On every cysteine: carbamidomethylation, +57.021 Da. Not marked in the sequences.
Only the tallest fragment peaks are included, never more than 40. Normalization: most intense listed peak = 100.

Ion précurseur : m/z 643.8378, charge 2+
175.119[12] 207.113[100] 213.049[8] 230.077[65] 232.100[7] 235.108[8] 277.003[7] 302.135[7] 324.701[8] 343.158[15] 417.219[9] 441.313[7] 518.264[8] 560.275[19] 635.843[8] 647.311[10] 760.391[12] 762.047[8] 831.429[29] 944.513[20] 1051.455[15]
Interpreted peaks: b2 at 230.077 | y7 at 831.429 | y8 at 944.513 | b3 at 343.158 | y6 at 760.391 | y1 at 175.119 | y5 at 647.311 | y3 at 417.219 | b2-NH3 at 213.049 | y4 at 518.264
Peptide: DNILALETNQR (99%)
Mods: none | Calculated mass: 1285.6626 Da | From protein: Mitochondrial Rho GTPase 1 (miro-1, Q94263) | Position in protein: 348-358 | Species: Caenorhabditis elegans | Order not shown by the fragments: D1-N2, N9-Q10

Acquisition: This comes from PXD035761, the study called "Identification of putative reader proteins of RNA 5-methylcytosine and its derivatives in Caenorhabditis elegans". Sample: Caenorhabditis elegans. The sample: material: whole worm lysate, RNA bait pulldown; time: gravid adult; medium: NGM plates with E. coli HB101. Proteins were digested with trypsin. Spectrometer: Q Exactive. The software merged each recognised isotope cluster into one peak at charge 1.